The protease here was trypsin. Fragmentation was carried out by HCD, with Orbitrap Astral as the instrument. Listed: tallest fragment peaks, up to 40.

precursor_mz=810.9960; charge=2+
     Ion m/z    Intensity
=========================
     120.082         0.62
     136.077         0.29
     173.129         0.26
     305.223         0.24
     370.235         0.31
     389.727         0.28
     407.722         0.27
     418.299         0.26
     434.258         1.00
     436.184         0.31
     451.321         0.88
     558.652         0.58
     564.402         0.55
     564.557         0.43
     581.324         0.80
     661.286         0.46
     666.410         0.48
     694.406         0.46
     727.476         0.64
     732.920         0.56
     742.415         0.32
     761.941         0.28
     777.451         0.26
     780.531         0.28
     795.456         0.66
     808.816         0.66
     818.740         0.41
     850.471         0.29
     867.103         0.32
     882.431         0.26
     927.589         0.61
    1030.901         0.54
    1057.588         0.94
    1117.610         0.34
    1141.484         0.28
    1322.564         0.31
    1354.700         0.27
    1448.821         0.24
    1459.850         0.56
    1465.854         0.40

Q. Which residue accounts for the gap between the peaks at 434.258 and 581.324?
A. Taking the difference yields 147.066, in agreement with phenylalanine (F), residue mass 147.068.

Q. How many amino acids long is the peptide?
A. Residues: 8.

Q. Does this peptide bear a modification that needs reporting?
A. Yes, the peptide carries a TMTpro tag on the N-terminus and a TMTpro tag on K8.

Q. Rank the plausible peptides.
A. [TMTpro]-EFLTVYIK[TMTpro]
Chance of being right: 99%
Alternative assignments: nothing close

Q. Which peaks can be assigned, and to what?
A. 434.26 [b1]; 1057.59 [b6]; 451.32 [y1]; 581.32 [b2]; 795.46 [b4]; 727.48 [y3]; 120.08 [immonium F]; 927.59 [y5]; 564.40 [y2]; 666.41 [a3]; 694.41 [b3]; 136.08 [immonium Y]; 777.45 [b4-H2O]

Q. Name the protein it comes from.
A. Exocyst complex component 4 (EXOC4, Q96A65), residues 526 to 533.

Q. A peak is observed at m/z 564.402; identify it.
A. m/z 564.402 represents y2, namely the last 2 residues (IK), charge 1+.

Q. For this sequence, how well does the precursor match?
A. Theory gives m/z 810.9965; the error is then -0.6 ppm.

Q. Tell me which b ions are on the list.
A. b1, b2, b3, b4 and b6.